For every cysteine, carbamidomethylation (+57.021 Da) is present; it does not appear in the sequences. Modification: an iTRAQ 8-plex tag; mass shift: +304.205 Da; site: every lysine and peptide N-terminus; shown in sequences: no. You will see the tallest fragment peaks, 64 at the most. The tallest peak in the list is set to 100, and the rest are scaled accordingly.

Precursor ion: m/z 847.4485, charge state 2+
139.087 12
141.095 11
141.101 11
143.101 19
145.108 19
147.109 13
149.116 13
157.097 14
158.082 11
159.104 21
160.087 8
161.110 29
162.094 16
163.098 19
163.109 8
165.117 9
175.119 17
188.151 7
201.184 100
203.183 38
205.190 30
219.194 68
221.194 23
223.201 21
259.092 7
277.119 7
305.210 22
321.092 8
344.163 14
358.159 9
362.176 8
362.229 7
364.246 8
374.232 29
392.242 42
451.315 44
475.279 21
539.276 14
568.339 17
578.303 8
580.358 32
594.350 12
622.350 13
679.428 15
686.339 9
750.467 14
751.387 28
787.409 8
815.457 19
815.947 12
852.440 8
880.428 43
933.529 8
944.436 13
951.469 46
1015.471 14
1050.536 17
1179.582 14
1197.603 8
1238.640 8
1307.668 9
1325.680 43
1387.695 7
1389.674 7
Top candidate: SM[Oxidation]FEEAVEK, 0.99
Calculated monoisotopic mass: 1692.8854 Da; Backbone bonds with an ion: 7 of 8; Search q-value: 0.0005; Source protein: 3-oxoacyl-[acyl-carrier-protein] reductase (FABG, B7G1R8); Taxon: Phaeodactylum tricornutum
Ions assigned:
451.315 y1
580.358 y2
679.428 y3
750.467 y4
578.303 y7^2
392.242 b1
539.276 b2
686.339 b3
944.436 b5
1015.471 b6
475.279 b2-CH4SO
622.350 b3-CH4SO
751.387 b4-CH4SO
880.428 b5-CH4SO
951.469 b6-CH4SO
1050.536 b7-CH4SO
1179.582 b8-CH4SO
364.246 a1
305.210 intact tag

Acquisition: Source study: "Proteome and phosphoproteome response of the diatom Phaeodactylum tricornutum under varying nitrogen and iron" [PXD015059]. The sample was prepared from Phaeodactylum tricornutum. Experimental condition: material: cells. Digestion protease: trypsin. These spectra were measured on LTQ Orbitrap Velos.